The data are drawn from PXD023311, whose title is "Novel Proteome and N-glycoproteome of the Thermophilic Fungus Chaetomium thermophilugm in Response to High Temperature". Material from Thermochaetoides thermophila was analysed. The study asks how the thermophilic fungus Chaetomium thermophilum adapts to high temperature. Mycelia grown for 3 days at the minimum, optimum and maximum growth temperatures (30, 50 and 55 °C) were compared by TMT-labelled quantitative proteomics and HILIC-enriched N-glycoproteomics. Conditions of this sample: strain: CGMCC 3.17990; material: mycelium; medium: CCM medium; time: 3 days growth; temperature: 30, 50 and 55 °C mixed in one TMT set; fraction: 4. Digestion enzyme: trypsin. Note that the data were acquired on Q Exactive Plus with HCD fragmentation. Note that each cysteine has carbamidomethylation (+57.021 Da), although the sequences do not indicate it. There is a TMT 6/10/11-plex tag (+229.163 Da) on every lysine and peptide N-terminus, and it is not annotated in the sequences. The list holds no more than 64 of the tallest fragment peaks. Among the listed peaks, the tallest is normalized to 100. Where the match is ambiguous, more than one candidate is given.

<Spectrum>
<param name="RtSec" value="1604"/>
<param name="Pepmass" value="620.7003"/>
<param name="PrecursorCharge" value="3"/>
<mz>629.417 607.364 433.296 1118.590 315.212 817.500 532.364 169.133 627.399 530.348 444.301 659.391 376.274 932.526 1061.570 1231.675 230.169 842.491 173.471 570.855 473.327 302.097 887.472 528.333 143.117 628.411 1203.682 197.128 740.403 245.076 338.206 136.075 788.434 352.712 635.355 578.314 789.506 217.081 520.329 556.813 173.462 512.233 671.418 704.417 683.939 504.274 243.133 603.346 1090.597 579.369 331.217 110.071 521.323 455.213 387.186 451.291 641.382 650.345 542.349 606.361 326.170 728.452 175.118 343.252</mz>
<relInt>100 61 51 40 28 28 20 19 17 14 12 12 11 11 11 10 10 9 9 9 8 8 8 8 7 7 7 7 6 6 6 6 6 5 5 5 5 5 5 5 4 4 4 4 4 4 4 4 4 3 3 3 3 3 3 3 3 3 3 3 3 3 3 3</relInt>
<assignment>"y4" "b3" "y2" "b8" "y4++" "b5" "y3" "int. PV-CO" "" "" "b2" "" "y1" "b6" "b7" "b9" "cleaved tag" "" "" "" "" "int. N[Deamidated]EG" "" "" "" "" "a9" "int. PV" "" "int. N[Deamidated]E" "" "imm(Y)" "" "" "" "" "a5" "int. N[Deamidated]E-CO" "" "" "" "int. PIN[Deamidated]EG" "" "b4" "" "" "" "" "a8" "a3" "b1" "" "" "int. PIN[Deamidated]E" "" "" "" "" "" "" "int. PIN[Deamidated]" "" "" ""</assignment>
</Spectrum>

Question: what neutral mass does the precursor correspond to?
Multiplying (m/z − 1.00728) by 3 gives a neutral mass of 1859.079 Da.

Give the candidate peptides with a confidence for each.
TLYPIN[Deamidated]EGIPVGK (0.99)